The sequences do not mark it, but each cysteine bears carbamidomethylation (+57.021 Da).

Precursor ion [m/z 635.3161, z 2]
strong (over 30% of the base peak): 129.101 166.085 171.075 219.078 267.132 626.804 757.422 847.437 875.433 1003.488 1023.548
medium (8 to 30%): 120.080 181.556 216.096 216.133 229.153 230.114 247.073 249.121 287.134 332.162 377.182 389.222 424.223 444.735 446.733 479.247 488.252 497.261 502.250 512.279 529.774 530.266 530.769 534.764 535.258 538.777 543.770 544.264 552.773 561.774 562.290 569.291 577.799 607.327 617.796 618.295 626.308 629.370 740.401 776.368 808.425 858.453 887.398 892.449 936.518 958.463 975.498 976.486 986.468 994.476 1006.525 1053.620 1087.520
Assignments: 120.08 = F immonium; 166.09 = y1; 216.13 = internal SK; 219.08 = a2; 230.11 = internal QT; 247.07 = b2; 249.12 = y2-H2O; 267.13 = y2; 377.18 = y3-H2O; 502.25 = b9^2+; 512.28 = y9^2+; 543.77 = b10-H2O^2+; 544.26 = b10-NH3^2+; 552.77 = b10^2+; 569.29 = y10-NH3^2+; 577.80 = y10^2+; 618.30 = b5; 626.31 = precursor-H2O^2+; 626.80 = precursor-NH3^2+; 776.37 = b7; 808.43 = y7; 847.44 = a8; 875.43 = b8; 936.52 = y8; 975.50 = a9; 986.47 = b9-NH3; 1003.49 = b9; 1006.53 = y9-NH3; 1023.55 = y9; 1087.52 = b10-NH3
Putative IDs:
  DMSKRTGVQTF - 99%
Chemical formula: C53H88N16O18S; Monoisotopic mass: 1268.6183 Da; Share of listed intensity explained: 60%; From protein: Coatomer subunit alpha (COPA, P53621); Taxon: Homo sapiens

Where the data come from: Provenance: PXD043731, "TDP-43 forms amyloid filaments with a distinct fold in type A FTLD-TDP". This sample is of Homo sapiens origin. enzyme=chymotrypsin. Fragmentation was carried out by HCD, with Orbitrap Eclipse as the instrument.